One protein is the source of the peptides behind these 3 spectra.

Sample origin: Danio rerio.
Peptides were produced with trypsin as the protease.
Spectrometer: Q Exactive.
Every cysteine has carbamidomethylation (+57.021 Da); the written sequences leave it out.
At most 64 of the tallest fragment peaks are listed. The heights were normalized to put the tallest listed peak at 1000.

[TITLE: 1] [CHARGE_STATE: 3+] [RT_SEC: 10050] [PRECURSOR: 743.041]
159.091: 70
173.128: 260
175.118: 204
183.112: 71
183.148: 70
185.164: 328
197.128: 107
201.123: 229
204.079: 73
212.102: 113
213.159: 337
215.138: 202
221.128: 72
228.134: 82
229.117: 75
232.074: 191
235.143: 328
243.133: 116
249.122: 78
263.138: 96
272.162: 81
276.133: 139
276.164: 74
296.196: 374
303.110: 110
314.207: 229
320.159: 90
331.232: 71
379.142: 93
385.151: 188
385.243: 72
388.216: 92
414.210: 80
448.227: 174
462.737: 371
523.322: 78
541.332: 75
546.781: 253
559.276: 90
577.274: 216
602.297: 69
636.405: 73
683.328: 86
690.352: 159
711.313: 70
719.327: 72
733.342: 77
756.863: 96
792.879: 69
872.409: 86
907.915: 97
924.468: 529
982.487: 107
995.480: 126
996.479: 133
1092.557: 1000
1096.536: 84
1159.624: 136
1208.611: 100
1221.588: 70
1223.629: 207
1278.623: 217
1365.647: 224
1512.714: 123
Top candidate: VLTVACAFSGEPAPHIEWSR (99%)
Peak assignments:
175.12 y1+
448.23 y3+
577.27 y4+
690.35 y5+
414.21 y6++
924.47 y7+
462.74 y7++
1092.56 y9+
546.78 y9++
1221.59 y10+
1278.62 y11+
1365.65 y12+
683.33 y12++
1512.71 y13+
756.86 y13++
907.92 y16++
213.16 b2+
314.21 b3+
602.30 y10-H2O++
296.20 b3-H2O+
185.16 a2+
173.13 int(TV-CO)
183.11 int(TV-H2O)
197.13 int(LT-H2O)
201.12 int(TV)
204.08 int(AC-CO)
215.14 int(LT)
232.07 int(AC)
243.13 int(IE)
272.16 int(TVA)
303.11 int(ACA)
379.14 int(CAF)
385.24 int(LTVA)
159.09 imm(W)

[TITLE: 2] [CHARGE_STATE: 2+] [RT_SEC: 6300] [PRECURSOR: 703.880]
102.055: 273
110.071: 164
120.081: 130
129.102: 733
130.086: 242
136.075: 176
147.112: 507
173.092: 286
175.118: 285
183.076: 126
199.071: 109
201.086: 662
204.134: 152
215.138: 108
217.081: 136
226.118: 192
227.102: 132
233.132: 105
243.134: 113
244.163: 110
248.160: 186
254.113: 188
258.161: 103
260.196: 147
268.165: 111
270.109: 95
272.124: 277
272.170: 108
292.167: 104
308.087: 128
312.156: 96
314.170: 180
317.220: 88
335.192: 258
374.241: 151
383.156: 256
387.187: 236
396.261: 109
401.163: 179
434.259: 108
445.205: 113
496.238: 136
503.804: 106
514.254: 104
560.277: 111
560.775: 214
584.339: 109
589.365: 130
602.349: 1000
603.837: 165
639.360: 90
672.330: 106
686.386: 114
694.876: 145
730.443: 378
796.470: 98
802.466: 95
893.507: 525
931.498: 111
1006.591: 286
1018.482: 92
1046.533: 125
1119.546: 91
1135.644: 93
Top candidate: EAAELYKPAVSTK (99%)
Peak assignments:
147.11 y1+
248.16 y2+
335.19 y3+
434.26 y4+
602.35 y6+
730.44 y7+
893.51 y8+
1006.59 y9+
503.80 y9++
603.84 y11++
639.36 y12++
201.09 b2+
272.12 b3+
401.16 b4+
514.25 b5+
129.10 y1-H2O+
130.09 y1-NH3+
584.34 y6-H2O+
183.08 b2-H2O+
254.11 b3-H2O+
383.16 b4-H2O+
496.24 b5-H2O+
102.06 a1+
173.09 a2+
694.88 prec-H2O++
215.14 int(EL-CO)
243.13 int(EL)
268.17 int(PAV)
292.17 int(YK)
314.17 int(AEL)
396.26 int(KPAV)
136.08 imm(Y)

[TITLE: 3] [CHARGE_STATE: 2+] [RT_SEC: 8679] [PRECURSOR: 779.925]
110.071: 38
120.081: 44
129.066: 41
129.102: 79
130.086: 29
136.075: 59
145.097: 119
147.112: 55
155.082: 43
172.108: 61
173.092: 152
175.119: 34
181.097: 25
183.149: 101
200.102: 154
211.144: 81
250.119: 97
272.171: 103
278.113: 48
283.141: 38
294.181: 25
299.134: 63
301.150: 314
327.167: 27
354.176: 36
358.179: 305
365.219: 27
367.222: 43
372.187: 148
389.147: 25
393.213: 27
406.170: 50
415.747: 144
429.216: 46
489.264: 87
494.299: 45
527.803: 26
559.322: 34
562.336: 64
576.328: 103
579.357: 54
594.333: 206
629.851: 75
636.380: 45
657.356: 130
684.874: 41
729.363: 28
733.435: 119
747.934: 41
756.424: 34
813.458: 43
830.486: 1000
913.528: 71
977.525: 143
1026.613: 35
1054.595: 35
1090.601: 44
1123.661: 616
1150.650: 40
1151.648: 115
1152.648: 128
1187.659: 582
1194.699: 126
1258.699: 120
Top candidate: TAQAPIM[+15.9949]PPGPPIPR (99%)
Peak assignments:
175.12 y1+
272.17 y2+
579.36 y5+
636.38 y6+
733.44 y7+
367.22 y7++
830.49 y8+
415.75 y8++
977.53 y9+
489.26 y9++
1090.60 y10+
1187.66 y11+
594.33 y11++
1258.70 y12+
629.85 y12++
173.09 b2+
301.15 b3+
372.19 b4+
729.36 b7+
562.34 y5-NH3+
813.46 y8-NH3+
913.53 y9-CH4SO+
1026.61 y10-CH4SO+
1123.66 y11-CH4SO+
1194.70 y12-CH4SO+
155.08 b2-H2O+
283.14 b3-H2O+
354.18 b4-H2O+
145.10 a2+
172.11 int(AQ-CO)
183.15 int(PI-CO)
200.10 int(AQ)
211.14 int(PI)
358.18 int(PIM[+15.9949])
365.22 int(GPPI)
429.22 int(APIM[+15.9949])
559.32 int(PPGPPI)

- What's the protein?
  Titin isoform X1 (ttn.2, A0AC58GHF7).